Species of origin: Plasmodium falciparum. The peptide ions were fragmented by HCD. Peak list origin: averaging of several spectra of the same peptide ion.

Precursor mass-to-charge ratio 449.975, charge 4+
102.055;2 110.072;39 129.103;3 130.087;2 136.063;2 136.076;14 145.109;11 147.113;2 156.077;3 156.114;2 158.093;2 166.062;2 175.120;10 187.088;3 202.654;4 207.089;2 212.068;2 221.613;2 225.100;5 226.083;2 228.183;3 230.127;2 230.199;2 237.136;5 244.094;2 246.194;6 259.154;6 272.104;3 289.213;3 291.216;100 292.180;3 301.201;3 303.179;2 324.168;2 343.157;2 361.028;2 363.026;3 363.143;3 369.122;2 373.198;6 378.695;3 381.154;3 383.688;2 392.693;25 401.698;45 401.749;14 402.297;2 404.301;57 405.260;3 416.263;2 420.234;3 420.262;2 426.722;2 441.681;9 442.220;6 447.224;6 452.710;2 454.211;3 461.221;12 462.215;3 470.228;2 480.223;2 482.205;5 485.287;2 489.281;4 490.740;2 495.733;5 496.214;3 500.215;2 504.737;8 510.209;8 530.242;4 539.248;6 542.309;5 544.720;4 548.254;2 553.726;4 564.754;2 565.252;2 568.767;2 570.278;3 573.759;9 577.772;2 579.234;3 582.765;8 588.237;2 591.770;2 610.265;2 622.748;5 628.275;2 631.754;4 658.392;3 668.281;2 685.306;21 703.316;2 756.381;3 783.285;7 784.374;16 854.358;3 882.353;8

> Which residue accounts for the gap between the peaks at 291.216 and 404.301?
Observed difference: 113.085. Matching residue: leucine or isoleucine (L/I). Residue mass: 113.084.

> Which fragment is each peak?
291.216 is y1 | 404.301 is y2 | 202.654 is y2²⁺ | 259.154 is b1 | 373.198 is b2 | 783.285 is b5 | 882.353 is b6 | 510.209 is b7²⁺ | 553.726 is b8²⁺ | 442.220 is b3-H3PO4 | 570.278 is b4-H3PO4 | 685.306 is b5-H3PO4 | 784.374 is b6-H3PO4 | 461.221 is b7-H3PO4²⁺ | 504.737 is b8-H3PO4²⁺ | 544.720 is b8-H2O²⁺ | 548.254 is b9-H3PO4²⁺ | 588.237 is b9-H2O²⁺ | 591.770 is b10-H3PO4²⁺ | 631.754 is b10-H2O²⁺ | 854.358 is a6 | 207.089 is int(HS-H2O) | 225.100 is int(HS) | 237.136 is int(VH) | 244.094 is int(QD) | 324.168 is int(VHS) | 480.223 is int(QDVH) | 110.072 is imm. H | 145.109 is intact tag

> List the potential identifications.
1. [iTRAQ4plex]-NNS[Phospho]QDVHSSSILK[iTRAQ4plex] (prob. 99%)

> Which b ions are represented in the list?
b1, b2, b5, b6, b7 and b8.

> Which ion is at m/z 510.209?
m/z 510.209 = b7²⁺; the first 7 residues (NNSQDVH), charge 2+.